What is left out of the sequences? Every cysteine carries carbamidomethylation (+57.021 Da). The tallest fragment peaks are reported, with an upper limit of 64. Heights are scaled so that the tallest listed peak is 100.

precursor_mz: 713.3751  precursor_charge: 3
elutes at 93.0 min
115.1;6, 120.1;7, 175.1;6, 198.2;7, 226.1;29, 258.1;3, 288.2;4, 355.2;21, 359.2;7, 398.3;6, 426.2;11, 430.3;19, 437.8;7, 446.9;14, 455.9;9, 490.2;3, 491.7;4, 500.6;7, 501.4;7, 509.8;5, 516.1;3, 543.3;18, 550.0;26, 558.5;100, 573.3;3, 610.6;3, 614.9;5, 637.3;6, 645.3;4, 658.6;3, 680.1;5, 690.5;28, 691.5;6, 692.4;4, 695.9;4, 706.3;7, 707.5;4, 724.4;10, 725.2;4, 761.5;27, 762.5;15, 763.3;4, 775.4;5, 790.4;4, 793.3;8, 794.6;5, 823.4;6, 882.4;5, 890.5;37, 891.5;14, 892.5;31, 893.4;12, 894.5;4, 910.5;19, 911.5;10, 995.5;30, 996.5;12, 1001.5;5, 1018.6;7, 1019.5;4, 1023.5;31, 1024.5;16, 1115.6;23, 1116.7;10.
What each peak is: 175.1 is y1, 359.2 is y3, 430.3 is y4, 543.3 is y5, 690.5 is y6, 761.5 is y7, 890.5 is y8, 1018.6 is y9, 509.8 is y9 2+, 1115.6 is y10, 558.5 is y10 2+, 614.9 is y11 2+, 658.6 is y12 2+, 637.3 is b5, 724.4 is b6, 823.4 is b7, 910.5 is b8, 455.9 is b8 2+, 1023.5 is b9, 1001.5 is y9-NH3, 706.3 is b6-H2O, 892.5 is b8-H2O, 446.9 is b8-H2O 2+, 120.1 is imm. F, 691.5 is y6 M+1, 725.2 is b6 M+1, 762.5 is y7 M+1, 891.5 is y8 M+1, 911.5 is b8 M+1, 1019.5 is y9 M+1, 1024.5 is b9 M+1, 1116.7 is y10 M+1
Top hit: MREYGSVSIPQEAFIAALR (confidence 0.99)
Modified residues: none | Theoretical neutral mass: 2137.0990 Da | Backbone bonds with an ion: 13 of 18 | Neutral mass: 2137.103 Da

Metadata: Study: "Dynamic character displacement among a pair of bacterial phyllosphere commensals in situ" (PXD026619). The study's record names Rhizobium sp. Leaf68 and Sphingomonas sp. Leaf257. Two leaf commensal bacteria, Sphingomonas Leaf257 and Rhizobium Leaf68, were recovered from Arabidopsis phyllosphere after mono- or co-colonization and their proteomes compared. Growth on agar served as a reference to in planta conditions. The aim was to test whether co-occurrence shifts proteome allocation. Cleavage enzyme: trypsin. Spectra from Orbitrap Fusion, fragmentation method HCD. Low-resolution MS/MS; allow 0.5 m/z on fragment masses.